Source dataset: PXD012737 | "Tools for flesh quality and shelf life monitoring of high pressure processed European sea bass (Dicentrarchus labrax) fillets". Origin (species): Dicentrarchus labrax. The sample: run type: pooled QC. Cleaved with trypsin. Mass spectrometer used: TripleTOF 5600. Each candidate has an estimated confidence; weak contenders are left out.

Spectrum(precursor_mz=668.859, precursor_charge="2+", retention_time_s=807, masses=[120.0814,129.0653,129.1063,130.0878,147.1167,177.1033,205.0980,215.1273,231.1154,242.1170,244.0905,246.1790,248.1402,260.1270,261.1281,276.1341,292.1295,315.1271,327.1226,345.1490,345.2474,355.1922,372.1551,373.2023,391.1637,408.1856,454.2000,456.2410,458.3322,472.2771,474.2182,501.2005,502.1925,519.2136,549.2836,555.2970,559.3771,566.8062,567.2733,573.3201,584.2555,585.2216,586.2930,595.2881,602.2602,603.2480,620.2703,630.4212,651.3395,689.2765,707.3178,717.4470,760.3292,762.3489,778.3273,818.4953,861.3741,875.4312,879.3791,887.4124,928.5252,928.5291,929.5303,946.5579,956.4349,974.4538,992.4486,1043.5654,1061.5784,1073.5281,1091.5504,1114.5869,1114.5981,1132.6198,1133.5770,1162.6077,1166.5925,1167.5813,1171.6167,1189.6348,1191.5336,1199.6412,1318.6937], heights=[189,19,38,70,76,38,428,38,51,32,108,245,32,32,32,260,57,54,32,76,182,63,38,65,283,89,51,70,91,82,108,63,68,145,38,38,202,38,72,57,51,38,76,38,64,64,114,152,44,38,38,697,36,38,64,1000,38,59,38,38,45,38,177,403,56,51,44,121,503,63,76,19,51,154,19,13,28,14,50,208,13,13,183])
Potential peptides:
1. FGADQTSATLVVK | 0.99
Modified residues: none
Monoisotopic mass: 1335.7034 Da
Share of listed intensity explained: 77%
Backbone bonds with an ion: 11 of 12
Protein match: Titin (A0A8P4FY84)
Protein's organism: Dicentrarchus labrax
Neutral mass: 1335.703 Da
Peak annotations: imm(F) = 120.0814, int. GA = 129.0653, y1-NH3+ = 130.0878, a2+ = 177.1033, b2+ = 205.0980, int. DQ = 244.0905, y2+ = 246.1790, a3+ = 248.1402, b3+ = 276.1341, int. ADQ = 315.1271, y3+ = 345.2474, b4+ = 391.1637, y4+ = 458.3322, b5-H2O+ = 501.2005, b5-NH3+ = 502.1925, b5+ = 519.2136, y5+ = 559.3771, y11++ = 566.8062, b6-H2O+ = 602.2602, b6-NH3+ = 603.2480, b6+ = 620.2703, y6+ = 630.4212, b7-H2O+ = 689.2765, y7+ = 717.4470, b8-H2O+ = 760.3292, b8+ = 778.3273, y8+ = 818.4953, b9-H2O+ = 861.3741, b9+ = 879.3791, y9-H2O+ = 928.5291, y9-NH3+ = 929.5303, y9+ = 946.5579, b10-H2O+ = 974.4538, b10+ = 992.4486, y10-H2O+ = 1043.5654, y10+ = 1061.5784, b11-H2O+ = 1073.5281, b11+ = 1091.5504, y11-H2O+ = 1114.5981, y11+ = 1132.6198, y12-H2O+ = 1171.6167, y12+ = 1189.6348